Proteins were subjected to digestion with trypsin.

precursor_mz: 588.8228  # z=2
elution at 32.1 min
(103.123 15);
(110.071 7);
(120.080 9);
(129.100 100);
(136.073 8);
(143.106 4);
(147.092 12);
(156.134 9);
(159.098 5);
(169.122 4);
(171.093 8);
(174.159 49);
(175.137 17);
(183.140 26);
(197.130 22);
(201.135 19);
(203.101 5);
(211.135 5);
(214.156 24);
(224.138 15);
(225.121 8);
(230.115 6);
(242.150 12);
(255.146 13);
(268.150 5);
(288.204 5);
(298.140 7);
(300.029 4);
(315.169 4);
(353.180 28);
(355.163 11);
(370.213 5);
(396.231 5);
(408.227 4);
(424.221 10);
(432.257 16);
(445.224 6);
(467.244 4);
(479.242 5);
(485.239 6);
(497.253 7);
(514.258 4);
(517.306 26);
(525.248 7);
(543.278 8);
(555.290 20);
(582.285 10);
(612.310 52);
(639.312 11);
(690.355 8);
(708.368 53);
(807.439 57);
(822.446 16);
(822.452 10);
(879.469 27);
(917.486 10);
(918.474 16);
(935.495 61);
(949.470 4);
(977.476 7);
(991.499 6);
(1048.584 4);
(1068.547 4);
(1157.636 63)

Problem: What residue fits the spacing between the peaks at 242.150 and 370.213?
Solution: The gap is 128.063, which matches glutamine (Q), residue mass 128.059.

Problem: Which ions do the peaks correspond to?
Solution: y8 at 935.50, y7 at 807.44, y6 at 708.37, b3-NH3 at 353.18, a2 at 214.16, y8-NH3 at 918.47, y4 at 432.26, b2-H2O at 224.14, b2 at 242.15, y8-H2O at 917.49, Imm-F at 120.08, b2-NH3 at 225.12, y6-H2O at 690.36, b3 at 370.21, y9 at 1048.58

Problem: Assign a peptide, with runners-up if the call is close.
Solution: QLQVEFGTVR (99%)

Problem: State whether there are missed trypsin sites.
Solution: The peptide contains none.

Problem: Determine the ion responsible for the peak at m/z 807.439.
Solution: The identity of the m/z 807.439 peak is y7: the last 7 residues (VEFGTVR), charge 1+.

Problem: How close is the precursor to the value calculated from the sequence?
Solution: +1.0 ppm, based on a calculated m/z of 588.8222.

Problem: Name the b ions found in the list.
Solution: b2 and b3.